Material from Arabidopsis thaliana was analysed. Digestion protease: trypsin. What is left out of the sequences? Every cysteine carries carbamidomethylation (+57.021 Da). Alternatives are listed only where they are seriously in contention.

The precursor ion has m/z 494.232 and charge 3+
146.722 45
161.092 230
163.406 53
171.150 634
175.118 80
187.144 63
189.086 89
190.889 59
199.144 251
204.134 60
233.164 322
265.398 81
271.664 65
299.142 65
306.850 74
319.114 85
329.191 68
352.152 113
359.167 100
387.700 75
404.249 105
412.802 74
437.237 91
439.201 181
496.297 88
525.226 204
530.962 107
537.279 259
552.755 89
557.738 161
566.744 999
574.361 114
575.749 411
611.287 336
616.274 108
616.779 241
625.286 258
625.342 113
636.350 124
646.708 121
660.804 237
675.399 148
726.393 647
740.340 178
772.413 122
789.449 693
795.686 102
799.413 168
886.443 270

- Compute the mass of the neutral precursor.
  M = (m/z − 1.00728) × 3 = 1479.674 Da.

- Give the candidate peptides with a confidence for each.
  SRDYAFHN(+0.98)GTVAAA (95%)

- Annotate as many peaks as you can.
  161.092 is y2 | 359.167 is b3 | 439.201 is b7++ | 525.226 is b9++ | 552.755 is y11-H2O++ | 566.744 is b10-H2O++ | 575.749 is b10++ | 616.274 is b11-H2O++ | 625.286 is b11++ | 660.804 is b12++ | 740.340 is b6

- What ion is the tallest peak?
  Assignment for m/z 566.744: b10-H2O++, i.e. the first 10 residues (SRDYAFHNGT), charge 2+ after loss of water.

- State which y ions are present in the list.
  y2.